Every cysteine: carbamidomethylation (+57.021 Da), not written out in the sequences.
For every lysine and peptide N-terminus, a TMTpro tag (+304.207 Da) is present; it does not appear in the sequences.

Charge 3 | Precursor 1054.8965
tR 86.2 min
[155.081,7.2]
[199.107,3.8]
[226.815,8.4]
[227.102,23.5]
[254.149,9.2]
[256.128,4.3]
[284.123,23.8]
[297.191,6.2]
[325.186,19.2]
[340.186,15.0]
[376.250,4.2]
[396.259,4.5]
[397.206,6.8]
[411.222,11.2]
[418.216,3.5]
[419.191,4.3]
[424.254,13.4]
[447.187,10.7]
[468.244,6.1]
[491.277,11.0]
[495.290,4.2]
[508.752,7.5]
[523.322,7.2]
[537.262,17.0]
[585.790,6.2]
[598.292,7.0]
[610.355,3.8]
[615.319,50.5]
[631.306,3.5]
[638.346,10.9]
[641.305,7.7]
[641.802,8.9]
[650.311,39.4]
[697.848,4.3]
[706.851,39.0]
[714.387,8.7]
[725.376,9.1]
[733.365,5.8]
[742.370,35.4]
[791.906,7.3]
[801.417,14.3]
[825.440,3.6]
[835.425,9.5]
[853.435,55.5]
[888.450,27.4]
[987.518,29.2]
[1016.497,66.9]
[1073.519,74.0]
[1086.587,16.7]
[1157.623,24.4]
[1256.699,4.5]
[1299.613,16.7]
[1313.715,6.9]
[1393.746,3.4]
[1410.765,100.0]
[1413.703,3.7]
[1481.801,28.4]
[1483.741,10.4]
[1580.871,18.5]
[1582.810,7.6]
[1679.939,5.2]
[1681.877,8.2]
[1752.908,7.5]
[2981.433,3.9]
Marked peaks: 615.319: y6; 714.387: y7; 801.417: y8; 888.450: y9; 987.518: y10; 1086.587: y11; 1157.623: y12; 1256.699: y13; 1313.715: y14; 1410.765: y15; 1481.801: y16; 1580.871: y17; 1679.939: y18; 376.250: b1; 491.277: b2; 638.346: b3; 725.376: b4; 853.435: b5; 1016.497: b6; 1073.519: b7; 1299.613: b9; 1483.741: b11; 1582.810: b12; 1681.877: b13; 1752.908: b14; 598.292: y6-NH3; 1393.746: y15-NH3; 835.425: b5-H2O; 610.355: a3; 825.440: a5; 155.081: internal-GP; 199.107: internal-PE-CO; 227.102: internal-PE; 254.149: internal-PGV; 284.123: internal-GPE; 325.186: internal-VPQ; 340.186: internal-PEL; 397.206: internal-GPEL; 411.222: internal-PELA; 424.254: internal-PGVAV; 447.187: internal-YGPE; 523.322: internal-PGVAVV
Call: ADFSQYGPELAVVAPGVAVVSSVPQGTGR, almost certain
Chemical formula: C135[13C]7H225N35[15N]2O44
Theoretical neutral mass: 3161.6682 Da
Mass error: -0.2 ppm
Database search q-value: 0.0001
Protein match: Serine protease, subtilase family (Bd2269, Q6MKV8)
Residues: 316-344
Precursor neutral mass: 3161.668 Da
Residues the ladder does not order: P8-E9, L10-A11, P24-R29

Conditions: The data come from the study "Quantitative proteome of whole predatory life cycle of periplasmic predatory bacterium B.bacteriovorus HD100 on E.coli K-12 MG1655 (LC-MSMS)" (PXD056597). Sampled organism(s): Bdellovibrio bacteriovorus HD100. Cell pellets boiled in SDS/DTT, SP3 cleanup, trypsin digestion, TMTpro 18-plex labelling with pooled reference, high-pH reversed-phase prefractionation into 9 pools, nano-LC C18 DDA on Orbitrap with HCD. Sample conditions: strain: HD100 and K-12 MG1655; material: cell pellet; genotype: wild type; medium: Ca/HEPES buffer. Digestion protease: trypsin. Note that the instrument was Orbitrap Fusion Lumos.